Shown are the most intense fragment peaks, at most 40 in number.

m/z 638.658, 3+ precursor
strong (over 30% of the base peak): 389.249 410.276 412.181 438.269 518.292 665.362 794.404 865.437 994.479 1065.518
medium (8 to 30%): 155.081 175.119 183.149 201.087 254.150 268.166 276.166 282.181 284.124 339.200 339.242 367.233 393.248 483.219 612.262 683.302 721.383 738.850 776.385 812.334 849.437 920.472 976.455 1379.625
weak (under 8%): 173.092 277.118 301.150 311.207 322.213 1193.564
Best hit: VGPLAPGEQAEAEFELTR 0.99
Protein match: beta-glucosidase (SMACR_03290, A0A8S9A298); Species: Sordaria macrospora; Order not shown by the fragments: V1-P3, G7-E8
Ion assignments: 865.437 -> y7, 665.362 -> y5, 994.479 -> y8, 794.404 -> y6, 1065.518 -> y9, 438.269 -> b5, 518.292 -> y4, 412.181 -> internal PGEQ, 389.249 -> y3, 410.276 -> a5, 612.262 -> internal PGEQAE, 483.219 -> internal PGEQA, 738.850 -> y13^2, 284.124 -> internal PGE, 155.081 -> internal GP, 339.200 -> internal GPLA, 175.119 -> y1, 201.087 -> internal AE, 849.437 -> b9, 276.166 -> y2, 920.472 -> b10, 367.233 -> b4, 254.150 -> b3, 268.166 -> internal GPL, 721.383 -> b8, 1379.625 -> y12, 282.181 -> internal PLA, 776.385 -> y6-H2O, 277.118 -> internal EF, 1193.564 -> y10, 173.092 -> internal AE-CO

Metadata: Derived from Sordaria macrospora. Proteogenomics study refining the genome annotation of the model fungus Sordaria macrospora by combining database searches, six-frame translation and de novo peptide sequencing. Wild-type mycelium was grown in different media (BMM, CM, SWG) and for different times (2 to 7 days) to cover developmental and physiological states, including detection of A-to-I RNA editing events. Experimental condition: strain: R19027 (wild type); genotype: wild type; genome: PRJNA391581; material: mycelium; time: 7 days; medium: BMM liquid medium; method: trypsin digestion, pH 8. Cleaved with trypsin.